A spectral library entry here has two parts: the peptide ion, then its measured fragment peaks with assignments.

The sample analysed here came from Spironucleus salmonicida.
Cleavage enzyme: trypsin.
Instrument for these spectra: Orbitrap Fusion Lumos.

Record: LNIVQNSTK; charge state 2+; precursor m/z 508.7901
[120.081,3]
[122.081,3]
[129.102,10] (y1-18)
[130.086,3] (y1-17)
[141.102,2]
[147.113,3] (y1)
[155.118,1]
[183.113,18]
[185.165,10] (internal IV-28)
[200.139,21] (a2)
[211.107,23] (b2-17)
[213.159,3] (internal IV)
[218.150,3]
[226.082,2]
[228.134,95] (b2)
[243.108,2] (internal QN)
[296.196,20]
[313.223,3] (a3)
[314.208,2]
[324.191,2] (b3-17)
[327.202,2] (internal NIV)
[335.192,8] (y3)
[338.684,2] (y6^2)
[341.218,17] (b3)
[395.159,7]
[395.265,20]
[421.992,2]
[432.208,2] (y4-17)
[449.235,21] (y4)
[455.261,2] (internal NIVQ)
[494.896,4]
[494.930,2]
[541.272,3]
[542.257,3]
[559.283,13] (y5-18)
[560.265,26] (y5-17)
[577.293,54] (y5)
[582.803,6]
[658.349,2] (y6-18)
[659.335,3] (y6-17)
[676.362,100] (y6)
[772.419,2] (y7-17)
[789.445,62] (y7)
[799.429,5]
[886.460,7] (y8-17)
[903.489,29] (y8)
[914.455,3]
[969.969,6]
Est. probability: 0.99

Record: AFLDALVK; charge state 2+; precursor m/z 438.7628
[120.080,68] (Imm-F)
[122.077,5]
[122.081,100]
[147.112,6] (y1)
[157.083,8]
[191.117,62] (a2)
[197.078,14]
[197.114,15]
[219.112,18] (b2)
[229.116,5] (internal LD)
[246.180,13] (y2)
[265.104,13]
[265.141,4]
[279.119,73]
[291.119,6]
[299.995,5]
[300.154,52] (internal LDA)
[305.135,14]
[305.171,5]
[359.264,5] (y3)
[385.243,7]
[399.222,5] (internal DALV)
[413.238,16] (internal LDAL)
[430.299,7] (y4)
[495.837,4]
[495.890,6]
[545.327,31] (y5)
[621.791,4]
[648.378,8]
[658.410,72] (y6)
[696.093,5]
[805.479,6] (y7)
Est. probability: 0.99

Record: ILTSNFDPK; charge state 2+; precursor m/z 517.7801
[129.102,12] (y1-18)
[130.086,2] (y1-17)
[147.113,8] (y1)
[161.092,1] (internal TS-28)
[175.119,2]
[189.087,2] (internal TS)
[190.053,17]
[199.180,57] (a2)
[202.082,4] (internal SN)
[215.139,4] (internal LT)
[226.155,14] (y2-18)
[227.175,18] (b2)
[230.077,2]
[244.166,100] (y2)
[246.156,2]
[262.118,4] (internal NF)
[303.129,1] (internal TSN)
[325.150,1]
[328.223,2] (b3)
[349.149,1] (internal SNF)
[355.123,1]
[359.191,3] (y3)
[374.214,9]
[377.145,8] (internal NFD)
[419.122,4]
[422.204,2]
[447.152,1]
[450.199,2] (internal TSNF)
[464.177,5] (internal SNFD)
[469.240,1]
[477.753,2]
[487.299,17]
[495.341,1]
[506.260,2] (y4)
[532.207,4]
[547.214,6]
[565.225,21]
[567.740,6]
[588.334,4]
[589.339,4]
[600.383,8]
[613.332,1]
[620.303,5] (y5)
[645.338,2]
[660.294,1]
[661.300,2]
[678.310,6]
[707.337,15] (y6)
[714.425,8]
[773.382,7] (b7-18)
[808.307,2]
[808.383,74] (y7)
[812.429,7]
[818.370,2]
[829.453,34]
[903.454,2] (y8-18)
[921.469,19] (y8)
[970.977,2]
Est. probability: 0.99

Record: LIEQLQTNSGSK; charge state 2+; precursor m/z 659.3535
[122.081,4]
[129.066,4]
[129.102,3] (y1-18)
[147.112,3] (y1)
[199.180,91] (a2)
[212.102,4]
[215.139,4] (internal IE-28)
[227.175,40] (b2)
[234.144,5] (y2)
[240.097,20] (internal EQ-18)
[242.149,6] (internal QL)
[243.134,6] (internal IE)
[258.108,16] (internal EQ)
[338.181,13]
[353.181,18] (internal IEQ-18)
[356.218,7] (b3)
[371.192,15] (internal IEQ)
[373.244,4]
[378.198,19] (y4)
[388.162,5]
[395.733,5]
[468.150,15]
[472.741,5] (y9-18^2)
[476.580,5]
[482.741,7]
[484.276,16] (b4)
[485.512,5]
[487.217,5]
[492.241,17] (y5)
[496.538,5]
[497.538,7]
[523.976,20]
[536.755,22]
[564.359,21]
[568.778,26]
[575.433,40]
[582.452,20]
[584.865,25]
[592.677,35]
[592.728,37]
[593.289,48] (y6)
[600.713,16]
[600.800,54]
[601.201,16]
[601.301,62]
[609.806,64]
[610.307,66]
[616.199,11]
[616.359,10]
[649.628,12]
[703.333,11] (y7-18)
[704.318,41] (y7-17)
[709.386,5]
[721.346,64] (y7)
[790.236,7]
[834.430,73] (y8)
[944.475,5] (y9-18)
[945.463,21] (y9-17)
[962.493,39] (y9)
[973.098,5]
[973.197,7]
[990.425,6]
[1056.499,15]
[1073.520,18] (y10-18)
[1074.508,24] (y10-17)
[1091.532,100] (y10)
[1204.609,5] (y11)
Est. probability: 0.99